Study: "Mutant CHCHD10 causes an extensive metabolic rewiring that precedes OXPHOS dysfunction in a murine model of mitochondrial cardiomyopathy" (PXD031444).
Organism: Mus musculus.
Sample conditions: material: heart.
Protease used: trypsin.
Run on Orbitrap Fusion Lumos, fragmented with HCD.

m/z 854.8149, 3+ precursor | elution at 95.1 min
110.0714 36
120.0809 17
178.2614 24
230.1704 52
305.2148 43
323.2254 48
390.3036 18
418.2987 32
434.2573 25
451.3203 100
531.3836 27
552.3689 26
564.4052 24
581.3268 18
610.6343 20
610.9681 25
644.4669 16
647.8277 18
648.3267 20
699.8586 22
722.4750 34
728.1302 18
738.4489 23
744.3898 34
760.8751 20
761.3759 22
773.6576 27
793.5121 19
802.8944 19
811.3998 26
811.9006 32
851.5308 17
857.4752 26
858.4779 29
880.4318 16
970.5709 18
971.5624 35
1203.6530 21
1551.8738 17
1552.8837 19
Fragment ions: 418.2987 b1 +[+304.2071]-L | 531.3836 b2 +L | 644.4669 b3 +L | 970.5709 b11-H2O 2+ | 390.3036 a1 | 120.0809 imm(F) | 305.2148 whole tag
Sequence: [+304.2071]-LLLFDYDK[+304.2071]VELANMNR
Confidence in the match: tentative
Runners-up: none